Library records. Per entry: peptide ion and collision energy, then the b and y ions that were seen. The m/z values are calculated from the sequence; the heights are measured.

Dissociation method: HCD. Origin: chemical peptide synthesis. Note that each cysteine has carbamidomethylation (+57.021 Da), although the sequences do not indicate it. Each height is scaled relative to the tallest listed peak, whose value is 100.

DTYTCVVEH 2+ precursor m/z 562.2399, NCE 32
744.334/100% [y6+], 643.287/81% [y5+],
156.077/77% [y1+], 285.119/52% [y2+],
384.188/50% [y3+], 907.398/47% [y7+],
217.082/42% [b2+], 483.256/34% [y4+],
454.203/7% [y7++], 481.193/7% [b4+],
372.671/5% [y6++], 322.147/4% [y5++],
380.145/4% [b3+]

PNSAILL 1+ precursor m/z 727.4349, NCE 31
370.172/100% [b4+], 483.256/59% [b5+],
299.135/43% [b3+], 212.103/29% [b2+],
596.340/22% [b6+], 245.186/7% [y2+]

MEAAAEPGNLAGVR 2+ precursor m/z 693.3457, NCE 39
783.447/100% [y8+], 261.090/48% [b2+],
332.127/32% [b3+], 983.527/19% [y10+],
175.119/17% [y1+], 912.490/15% [y9+],
1125.601/11% [y12+], 1054.564/10% [y11+],
402.246/7% [y4+], 331.209/6% [y3+],
686.394/6% [y7+], 403.165/5% [b4+],
392.227/3% [y8++], 515.330/3% [y5+],
274.187/1% [y2+], 629.373/1% [y6+]

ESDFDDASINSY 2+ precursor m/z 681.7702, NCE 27
182.081/100% [y1+], 269.113/93% [y2+],
383.156/34% [y3+], 867.300/26% [b8+],
780.268/17% [b7+], 217.082/11% [b2+],
332.109/11% [b3+], 709.231/11% [b6+],
496.240/10% [y4+], 594.204/9% [b5+],
1094.427/8% [b10+], 583.272/7% [y5+],
654.309/7% [y6+], 980.384/7% [b9+],
1181.459/4% [b11+]

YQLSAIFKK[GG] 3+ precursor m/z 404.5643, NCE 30
292.129/100% [b2+], 536.319/54% [y3+],
389.251/36% [y2+], 261.156/29% [y1+],
807.472/27% [y6+], 649.403/18% [y4+],
720.440/17% [y5+], 405.213/14% [b3+],
131.081/10% [y1++], 563.282/8% [b5+],
325.205/6% [y4++], 492.245/4% [b4+]

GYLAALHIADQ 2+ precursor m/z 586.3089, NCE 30
147.076/100% [y1+], 838.442/44% [y8+],
221.092/43% [b2+], 334.176/32% [b3+],
767.405/25% [y7+], 583.283/21% [y5+],
262.103/17% [y2+], 951.526/17% [y9+],
696.367/11% [y6+], 405.213/10% [b4+],
910.515/9% [b9+], 726.393/8% [b7+]

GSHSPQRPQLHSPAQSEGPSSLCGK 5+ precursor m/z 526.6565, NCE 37
364.165/100% [y3+], 651.313/95% [y6+],
656.829/68% [b12++], 564.281/65% [y5+],
494.252/53% [b14+++], 740.874/49% [b14++],
613.313/41% [b11++], 204.134/37% [y2+],
374.687/36% [y7++], 477.249/34% [y4+],
369.152/33% [b4+], 805.387/32% [y8+],
282.120/29% [b3+], 748.366/23% [y7+],
488.241/20% [b9++], 536.938/18% [b15+++],
544.783/17% [b10++], 438.222/16% [b12+++],
409.211/15% [b11+++], 804.903/15% [b15++],
147.113/14% [y1+], 470.573/14% [b13+++],
1088.560/13% [b10+], 705.355/11% [b13++],
750.364/9% [b7+], 375.686/8% [b7++],
565.948/6% [b16+++], 1225.619/5% [b11+],
403.197/4% [y8++], 627.970/4% [b18+++],
145.061/3% [b2+], 941.451/3% [b18++],
975.476/3% [b9+], 1312.651/3% [b12+],
239.128/2% [y4++], 511.235/2% [y10++],
679.337/2% [y19+++]

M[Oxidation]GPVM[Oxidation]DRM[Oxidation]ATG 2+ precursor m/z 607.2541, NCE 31
505.226/100% [y9++], 813.323/81% [y7+],
205.064/47% [b2+], 666.288/40% [y6+],
177.087/36% [y2+], 1009.444/36% [y9+],
519.214/26% [b9++], 912.391/24% [y8+],
483.696/23% [b8++], 551.261/22% [y5+],
1066.466/21% [y10+], 533.736/19% [y10++],
302.117/15% [b3+], 401.185/15% [b4+],
569.738/13% [b10++], 410.178/10% [b7++],
819.349/7% [b7+], 548.221/5% [b5+],
248.124/4% [y3+], 1037.421/4% [b9+],
456.699/3% [y8++], 663.248/3% [b6+],
966.384/3% [b8+]

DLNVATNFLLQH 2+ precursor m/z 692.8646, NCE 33
343.161/100% [b3+], 229.118/55% [b2+],
156.077/44% [y1+], 943.500/38% [y8+],
397.219/35% [y3+], 284.135/21% [y2+],
442.230/20% [b4+], 872.462/20% [y7+],
510.303/14% [y4+], 771.415/12% [y6+],
657.372/10% [y5+], 1042.568/7% [y9+],
513.267/4% [b5+], 1156.611/4% [y10+],
386.211/1% [y6++], 614.314/1% [b6+],
875.426/1% [b8+]

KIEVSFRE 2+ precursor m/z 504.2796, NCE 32
766.373/100% [y6+], 879.457/55% [y7+],
637.330/31% [y5+], 538.262/16% [y4+],
242.186/5% [b2+], 371.229/2% [b3+],
451.230/2% [y3+]

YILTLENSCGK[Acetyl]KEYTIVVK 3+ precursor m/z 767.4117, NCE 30
1012.540/100% [y17++], 277.155/77% [b2+],
955.998/77% [y16++], 848.932/44% [y14++],
905.474/41% [y15++], 246.181/25% [y2+],
784.411/24% [y13++], 147.113/16% [y1+],
345.250/15% [y3+], 390.239/8% [b3+],
727.390/8% [y12++], 851.487/8% [y7+],
1206.709/7% [y10+], 491.286/6% [b4+],
979.582/6% [y8+], 458.334/5% [y4+],
559.381/5% [y5+], 683.874/5% [y11++],
722.445/5% [y6+], 1069.082/4% [y18++],
603.858/2% [y10++], 934.488/2% [b8+],
1366.740/1% [y11+], 1567.815/1% [y13+]

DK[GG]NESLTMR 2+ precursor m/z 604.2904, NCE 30
850.409/100% [y7+], 607.323/42% [y5+],
736.366/37% [y6+], 407.207/24% [y3+],
546.777/18% [y8++], 358.172/17% [b2+],
520.291/14% [y4+], 175.119/10% [y1+],
306.159/9% [y2+], 472.215/8% [b3+],
601.258/3% [b4+], 801.374/1% [b6+],
1033.462/1% [b8+]

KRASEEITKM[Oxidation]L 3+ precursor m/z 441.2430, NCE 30
508.280/100% [y4+], 701.358/58% [b6+],
351.182/53% [b6++], 279.137/44% [y2+],
522.296/43% [b9++], 407.725/32% [b7++],
621.364/31% [y5+], 407.232/25% [y3+],
572.315/21% [b5+], 286.661/15% [b5++],
132.102/14% [y1+], 311.186/14% [y5++],
814.442/10% [b7+], 915.489/10% [b8+],
595.814/9% [b10++], 750.407/8% [y6+],
254.644/7% [y4++], 458.248/7% [b8++],
443.272/5% [b4+], 597.313/4% [y10++],
1043.584/4% [b9+], 222.140/2% [b4++],
285.203/2% [b2+], 356.240/2% [b3+]